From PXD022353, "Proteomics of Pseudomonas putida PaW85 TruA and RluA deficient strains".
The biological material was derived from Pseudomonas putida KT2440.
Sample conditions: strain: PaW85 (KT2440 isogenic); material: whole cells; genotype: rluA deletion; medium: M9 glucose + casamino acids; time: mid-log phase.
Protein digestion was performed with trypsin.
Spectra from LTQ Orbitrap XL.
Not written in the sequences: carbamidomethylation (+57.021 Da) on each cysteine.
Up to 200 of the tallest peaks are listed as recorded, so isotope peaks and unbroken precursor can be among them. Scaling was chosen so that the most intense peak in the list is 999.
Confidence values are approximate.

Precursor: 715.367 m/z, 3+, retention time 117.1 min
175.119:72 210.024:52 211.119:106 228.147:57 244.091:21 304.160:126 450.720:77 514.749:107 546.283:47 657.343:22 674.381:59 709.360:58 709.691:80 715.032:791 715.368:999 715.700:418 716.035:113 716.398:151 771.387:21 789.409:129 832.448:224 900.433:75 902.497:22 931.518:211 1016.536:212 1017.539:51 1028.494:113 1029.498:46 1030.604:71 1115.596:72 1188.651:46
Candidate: ARPFGQNEQVNLDKLEER selected as M+1
Confidence: probable, 90%
Elemental formula: C91H147N29O31 | Theoretical neutral mass: 2142.0818 Da | Intensity explained: 84% | Residues the ladder does not order: A1-R2, P3-Q6, L15-E16
Assignments: 175.119 -> y1, 304.160 -> y2, 546.283 -> y4, 674.381 -> y5, 789.409 -> y6, 902.497 -> y7, 1016.536 -> y8, 1115.596 -> y9, 228.147 -> b2, 657.343 -> b6, 771.387 -> b7, 900.433 -> b8, 450.720 -> b8++, 1028.494 -> b9, 514.749 -> b9++, 211.119 -> b2-NH3, 709.360 -> prec-NH3+++, 715.032 -> prec+++, 244.091 -> internal-NE, 709.691 -> prec-NH3+++ isotope, 715.368 -> prec+++ isotope, 715.700 -> prec+++ 2nd isotope, 716.035 -> prec+++ 3rd isotope, 1017.539 -> y8 isotope, 1029.498 -> b9 isotope